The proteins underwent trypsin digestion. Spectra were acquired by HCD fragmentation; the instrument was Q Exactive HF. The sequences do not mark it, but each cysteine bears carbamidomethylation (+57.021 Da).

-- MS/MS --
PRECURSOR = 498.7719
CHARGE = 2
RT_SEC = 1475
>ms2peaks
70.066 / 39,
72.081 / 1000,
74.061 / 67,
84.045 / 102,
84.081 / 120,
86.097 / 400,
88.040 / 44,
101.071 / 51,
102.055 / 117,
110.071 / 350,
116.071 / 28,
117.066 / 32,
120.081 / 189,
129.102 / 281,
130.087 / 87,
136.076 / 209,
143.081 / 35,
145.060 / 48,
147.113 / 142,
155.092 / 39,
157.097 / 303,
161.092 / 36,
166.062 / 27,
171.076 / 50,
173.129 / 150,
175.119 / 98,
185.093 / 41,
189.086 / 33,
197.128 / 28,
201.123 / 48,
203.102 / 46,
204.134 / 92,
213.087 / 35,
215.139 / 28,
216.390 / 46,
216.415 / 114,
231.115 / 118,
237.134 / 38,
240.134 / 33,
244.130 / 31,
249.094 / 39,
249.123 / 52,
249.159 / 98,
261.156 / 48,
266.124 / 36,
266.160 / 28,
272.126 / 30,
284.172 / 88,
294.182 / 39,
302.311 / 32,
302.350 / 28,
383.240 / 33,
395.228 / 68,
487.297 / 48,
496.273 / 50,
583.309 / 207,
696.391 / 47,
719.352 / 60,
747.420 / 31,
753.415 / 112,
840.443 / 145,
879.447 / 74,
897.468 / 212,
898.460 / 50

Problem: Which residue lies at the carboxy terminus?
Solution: Lysine, K.

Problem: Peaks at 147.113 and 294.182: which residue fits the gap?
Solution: The interval measures 147.069 and matches phenylalanine (F), residue mass 147.068.

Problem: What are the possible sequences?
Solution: VGSGLSTTFK
Confidence: almost certain, 99%

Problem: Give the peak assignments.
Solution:
72.081,immonium V
74.061,immonium T
84.081,immonium K-NH3
86.097,immonium L/I
117.066,GS-CO internal
120.081,immonium F
129.102,a2
130.087,y1-NH3
145.060,GS internal
147.113,y1
157.097,b2
161.092,ST-CO internal
171.076,ST-H2O internal
173.129,LS-CO internal
185.093,TT-H2O internal
189.086,ST internal
201.123,LS internal
203.102,TT internal
231.115,TF-H2O internal
244.130,b3
249.123,TF internal
294.182,y2
395.228,y3
496.273,y4
583.309,y5
696.391,y6
753.415,y7
840.443,y8
879.447,y9-H2O
897.468,y9

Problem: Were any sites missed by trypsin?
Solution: Count: 0.

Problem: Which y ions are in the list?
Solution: y1, y2, y3, y4, y5, y6, y7, y8 and y9.

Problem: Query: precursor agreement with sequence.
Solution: The deviation from the calculated m/z of 498.7717 is +0.5 ppm.